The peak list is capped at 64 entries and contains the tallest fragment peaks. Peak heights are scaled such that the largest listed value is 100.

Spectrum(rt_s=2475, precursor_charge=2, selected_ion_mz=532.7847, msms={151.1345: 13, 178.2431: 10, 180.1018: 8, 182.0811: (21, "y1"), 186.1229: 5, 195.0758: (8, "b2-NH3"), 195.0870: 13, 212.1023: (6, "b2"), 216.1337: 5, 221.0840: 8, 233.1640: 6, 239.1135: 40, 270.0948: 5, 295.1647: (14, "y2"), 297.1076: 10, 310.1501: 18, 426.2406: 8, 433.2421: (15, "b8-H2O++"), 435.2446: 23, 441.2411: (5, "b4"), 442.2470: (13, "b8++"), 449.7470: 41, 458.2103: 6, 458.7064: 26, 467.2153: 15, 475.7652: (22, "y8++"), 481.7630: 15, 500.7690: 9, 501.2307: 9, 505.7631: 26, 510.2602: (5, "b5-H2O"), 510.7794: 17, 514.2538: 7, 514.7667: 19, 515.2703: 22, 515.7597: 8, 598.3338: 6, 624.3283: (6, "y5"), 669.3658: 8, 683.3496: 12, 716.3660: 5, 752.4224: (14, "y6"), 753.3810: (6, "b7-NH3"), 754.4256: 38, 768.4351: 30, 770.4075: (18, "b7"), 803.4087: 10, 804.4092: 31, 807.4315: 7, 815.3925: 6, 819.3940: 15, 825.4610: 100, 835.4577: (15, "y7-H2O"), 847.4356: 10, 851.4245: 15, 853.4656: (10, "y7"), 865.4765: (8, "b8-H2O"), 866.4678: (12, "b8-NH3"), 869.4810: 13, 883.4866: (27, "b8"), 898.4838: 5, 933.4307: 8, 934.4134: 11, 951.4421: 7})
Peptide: NPTKSLELY
Confidence in the match: 99%
PTMs: none
Chemical formula: C48H77N11O16
Monoisotopic mass: 1063.5550 Da
Precursor error: -0.1 ppm
Cleavages seen: 6 of 8
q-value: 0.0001
Source protein: 3',5'-cyclic-AMP phosphodiesterase 4B (PDE4B, Q07343)
Location: 567-575
Species: Homo sapiens
Measured neutral mass: 1063.555 Da
Probable co-eluting peptide: THAGVRLYF/2 at m/z 532.29, with b2 239.11, b3 310.15, y4 598.33, y6 754.43, y7 825.46, b8 898.48

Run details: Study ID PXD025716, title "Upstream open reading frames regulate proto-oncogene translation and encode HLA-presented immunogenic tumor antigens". The biological source of the sample is Homo sapiens. Conditions of this sample: material: CD34-enriched hematopoietic progenitor cells from mobilized blood; clinical group: benign (no hematological malignancy); extract: HLA class I peptides (W6/32 immunoaffinity); method: nano-LC-MS/MS, Orbitrap Fusion Lumos, CID, positive. These peptides were analyzed without prior protease digestion. Ions fragmented via CID.